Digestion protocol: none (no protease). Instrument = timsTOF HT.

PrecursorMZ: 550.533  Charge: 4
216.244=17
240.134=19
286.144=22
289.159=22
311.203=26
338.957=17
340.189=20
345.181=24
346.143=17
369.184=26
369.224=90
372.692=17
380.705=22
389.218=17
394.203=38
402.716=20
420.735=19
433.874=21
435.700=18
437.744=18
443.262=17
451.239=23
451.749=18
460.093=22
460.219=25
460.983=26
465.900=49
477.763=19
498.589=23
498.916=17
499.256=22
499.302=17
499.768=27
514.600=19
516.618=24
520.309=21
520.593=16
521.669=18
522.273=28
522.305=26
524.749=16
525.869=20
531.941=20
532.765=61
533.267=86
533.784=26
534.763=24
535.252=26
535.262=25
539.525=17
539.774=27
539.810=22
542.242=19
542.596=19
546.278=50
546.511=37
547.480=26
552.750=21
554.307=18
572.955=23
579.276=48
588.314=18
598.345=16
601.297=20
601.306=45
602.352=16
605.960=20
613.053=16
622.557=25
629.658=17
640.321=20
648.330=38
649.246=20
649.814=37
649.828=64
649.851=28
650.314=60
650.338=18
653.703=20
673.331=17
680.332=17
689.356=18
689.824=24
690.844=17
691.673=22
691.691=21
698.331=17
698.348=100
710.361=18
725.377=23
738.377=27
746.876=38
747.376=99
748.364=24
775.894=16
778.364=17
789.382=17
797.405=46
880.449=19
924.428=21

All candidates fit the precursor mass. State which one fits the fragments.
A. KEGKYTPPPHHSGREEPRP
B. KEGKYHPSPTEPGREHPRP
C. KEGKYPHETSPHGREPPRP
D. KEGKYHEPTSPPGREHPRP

Best fit: A

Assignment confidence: very high
Assignments: 369.224 = y3 | 532.765 = y9^2 | 601.297 = y10^2 | 649.828 = y11^2 | 698.348 = y12^2 | 465.900 = y12^3 | 746.876 = y13^2 | 797.405 = y14^2 | 531.941 = y14^3 | 443.262 = b4 | 402.716 = b7^2 | 451.239 = b8^2 | 499.768 = b9^2 | 689.824 = y12-NH3^2 | 240.134 = b2-H2O | 588.314 = b5-H2O | 689.356 = b6-H2O | 345.181 = b6-H2O^2 | 394.203 = b7-NH3^2 | 546.278 = prec-NH3^4